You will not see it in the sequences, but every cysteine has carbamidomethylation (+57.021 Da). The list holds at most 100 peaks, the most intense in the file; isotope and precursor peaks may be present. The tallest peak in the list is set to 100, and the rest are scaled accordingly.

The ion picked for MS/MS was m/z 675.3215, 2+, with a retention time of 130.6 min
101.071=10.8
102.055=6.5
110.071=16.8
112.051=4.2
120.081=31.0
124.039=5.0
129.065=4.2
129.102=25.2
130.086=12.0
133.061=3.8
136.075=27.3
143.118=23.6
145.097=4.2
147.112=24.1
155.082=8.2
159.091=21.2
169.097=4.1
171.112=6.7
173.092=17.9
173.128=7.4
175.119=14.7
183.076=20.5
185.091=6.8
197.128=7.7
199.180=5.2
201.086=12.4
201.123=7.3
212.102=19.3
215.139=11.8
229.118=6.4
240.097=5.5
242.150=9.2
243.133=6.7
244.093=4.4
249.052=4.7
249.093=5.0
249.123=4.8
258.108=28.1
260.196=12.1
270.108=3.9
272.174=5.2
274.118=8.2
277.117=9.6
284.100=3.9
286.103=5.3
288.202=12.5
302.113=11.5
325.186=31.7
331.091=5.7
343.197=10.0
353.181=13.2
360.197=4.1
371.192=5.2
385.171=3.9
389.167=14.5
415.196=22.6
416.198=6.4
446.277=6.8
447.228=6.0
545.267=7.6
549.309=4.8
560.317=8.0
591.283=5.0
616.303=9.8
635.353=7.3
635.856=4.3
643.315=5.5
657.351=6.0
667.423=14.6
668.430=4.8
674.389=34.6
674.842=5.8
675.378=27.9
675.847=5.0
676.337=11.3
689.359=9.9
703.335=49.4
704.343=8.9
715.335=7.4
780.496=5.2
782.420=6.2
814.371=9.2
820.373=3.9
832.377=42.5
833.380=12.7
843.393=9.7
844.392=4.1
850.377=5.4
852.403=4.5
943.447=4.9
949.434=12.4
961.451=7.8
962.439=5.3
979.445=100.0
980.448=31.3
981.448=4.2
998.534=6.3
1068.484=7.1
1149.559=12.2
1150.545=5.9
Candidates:
* EAGIFESARPSGE: 99%
Molecular formula: C57H88N16O22; Precursor error: +1.9 ppm; Backbone bonds with an ion: 8 of 12; Source protein: Cytochrome c oxidase subunit 6C (cox6c, Q6ZM23); Position in protein: 64-76; Organism: Danio rerio; Precursor neutral mass: 1348.628 Da; Order not shown by the fragments: E1-A2, P10-E13
Marked peaks: 102.055 = a1 | 120.081 = imm. F | 173.092 = a2 | 183.076 = b2-H2O | 201.086 = b2 | 240.097 = b3-H2O | 242.150 = int(AGI) | 258.108 = b3 | 343.197 = a4 | 353.181 = b4-H2O | 371.192 = b4 | 389.167 = y4 | 545.267 = y5 | 616.303 = y6 | 703.335 = y7 | 704.343 = y7 iso1 | 814.371 = y8-H2O | 832.377 = y8 | 833.380 = y8 iso1 | 979.445 = y9 | 980.448 = y9 iso1 | 981.448 = y9 iso2 | 1149.559 = y11

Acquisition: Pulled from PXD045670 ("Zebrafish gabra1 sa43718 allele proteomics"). Organism(s): Danio rerio. Recorded for this sample: material: whole brain homogenate. The protease here was trypsin. Note that the instrument was Q Exactive.